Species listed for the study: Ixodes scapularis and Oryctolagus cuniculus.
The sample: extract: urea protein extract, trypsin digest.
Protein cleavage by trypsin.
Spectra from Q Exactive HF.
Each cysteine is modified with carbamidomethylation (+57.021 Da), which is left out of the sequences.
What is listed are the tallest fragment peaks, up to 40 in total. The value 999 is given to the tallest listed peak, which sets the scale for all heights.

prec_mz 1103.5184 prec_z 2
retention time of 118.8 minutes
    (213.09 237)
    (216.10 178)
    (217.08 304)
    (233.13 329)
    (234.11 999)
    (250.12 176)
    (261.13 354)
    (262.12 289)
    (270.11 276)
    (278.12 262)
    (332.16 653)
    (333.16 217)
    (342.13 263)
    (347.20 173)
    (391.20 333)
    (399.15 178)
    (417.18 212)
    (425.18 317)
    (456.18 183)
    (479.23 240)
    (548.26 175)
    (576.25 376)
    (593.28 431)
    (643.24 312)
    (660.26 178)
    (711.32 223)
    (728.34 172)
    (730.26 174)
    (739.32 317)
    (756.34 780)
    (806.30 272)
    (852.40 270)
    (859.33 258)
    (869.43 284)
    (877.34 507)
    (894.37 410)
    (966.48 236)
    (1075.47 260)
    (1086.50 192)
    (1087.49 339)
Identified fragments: 234.11 [y(2) +SQ], 347.20 [y(3) +L], 417.18 [b(4)], 894.37 [b(8)], 216.10 [y(2)-H2O], 217.08 [y(2)-NH3], 643.24 [b(6)-NH3], 806.30 [b(7)-NH3], 877.34 [b(8)-NH3], 1086.50 [b(10)-H2O], 1087.49 [b(10)-NH3], 270.11 [internal GPD], 332.16 [internal YAP], 333.16 [internal AFN], 342.13 [internal PDE], 391.20 [internal NYL], 399.15 [internal GPDE], 425.18 [internal FNY], 456.18 [internal PDEN], 479.23 [internal PYAF], 593.28 [internal PYAFN], 756.34 [internal PYAFNY]
Interpretation: FGPDENYAPIPYAFNYLSQ (fairly confident)
Modifications: none | Mass error: +7.6 ppm | Explained intensity: 63% | Cleavages seen: 4 of 18 | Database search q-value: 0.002 | Protein: Cuticular protein, putative (IscW_ISCW024407, B7PPI1) | Protein positions: 5-23 | Neutral mass: 2205.022 Da | Specificity: one end was not made by the enzyme